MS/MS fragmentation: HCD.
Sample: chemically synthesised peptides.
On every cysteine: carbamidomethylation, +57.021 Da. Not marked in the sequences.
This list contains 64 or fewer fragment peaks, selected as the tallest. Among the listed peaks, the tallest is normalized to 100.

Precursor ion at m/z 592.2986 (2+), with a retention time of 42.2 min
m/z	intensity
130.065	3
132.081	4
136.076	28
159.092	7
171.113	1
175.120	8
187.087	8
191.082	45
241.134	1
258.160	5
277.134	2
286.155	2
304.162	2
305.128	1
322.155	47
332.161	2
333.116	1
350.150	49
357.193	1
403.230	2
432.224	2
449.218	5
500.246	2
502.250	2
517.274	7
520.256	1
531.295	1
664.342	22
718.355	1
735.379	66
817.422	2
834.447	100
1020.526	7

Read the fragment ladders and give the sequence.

The precursor m/z of 592.2986 at charge 2+ translates to a neutral mass of 1182.583 Da.

Here is the y series, read from the C-terminus and starting from water plus a proton (19.018):
y1 175.120: +156.102 = R
y2 304.162: +129.042 = E
y3 403.230: +99.068 = V
y4 517.274: +114.044 = N
y5 664.342: +147.068 = F
y6 735.379: +71.037 = A
y7 834.447: +99.068 = V
y8 1020.526: +186.079 = W
End of the y ladder to MH+: 163.06 = Y

b ions read from the N-terminal end; the starting point is a proton (1.007):
b2 350.150: +349.143 = tentatively W + Y, order unknown
b3 449.218: +99.068 = V
b4 520.256: +71.038 = A

The peptide assignment is YWVAFNVER, for which the calculated mass is 1182.582 Da.

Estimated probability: 99%
Interpreted peaks: 136.076 is immonium Y | 159.092 is immonium W | 171.113 is int. VA | 175.120 is y1 | 286.155 is y2-H2O | 304.162 is y2 | 322.155 is a2 | 350.150 is b2 | 357.193 is int. WVA | 403.230 is y3 | 432.224 is int. VAFN | 449.218 is b3 | 500.246 is y4-NH3 | 502.250 is b4-H2O | 517.274 is y4 | 520.256 is b4 | 664.342 is y5 | 718.355 is y6-NH3 | 735.379 is y6 | 817.422 is y7-NH3 | 834.447 is y7 | 1020.526 is y8